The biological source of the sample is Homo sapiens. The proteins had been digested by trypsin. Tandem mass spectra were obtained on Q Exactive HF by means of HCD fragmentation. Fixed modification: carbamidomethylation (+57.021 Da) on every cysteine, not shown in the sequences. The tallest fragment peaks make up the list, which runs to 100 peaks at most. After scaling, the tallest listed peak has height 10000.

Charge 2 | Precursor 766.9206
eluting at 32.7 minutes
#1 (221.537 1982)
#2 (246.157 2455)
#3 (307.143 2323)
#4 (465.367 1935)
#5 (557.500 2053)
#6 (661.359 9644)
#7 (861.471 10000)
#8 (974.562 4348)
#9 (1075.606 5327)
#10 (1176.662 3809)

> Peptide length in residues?
The peptide has 13 residues.

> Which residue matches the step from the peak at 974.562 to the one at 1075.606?
The gap is 101.044, which matches threonine (T), residue mass 101.048.

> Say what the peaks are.
246.157 y2 | 661.359 y6 | 861.471 y7 | 974.562 y8 | 1075.606 y9 | 1176.662 y10

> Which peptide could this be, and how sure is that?
VEQTTLK(lac)SQTVAR (prob. 0.90)

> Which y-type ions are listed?
y2, y6, y7, y8, y9 and y10.

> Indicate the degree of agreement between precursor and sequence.
Taking 766.9176 as the calculated m/z, the error equals +4.0 ppm.

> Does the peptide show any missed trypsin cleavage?
Missed cleavages: none.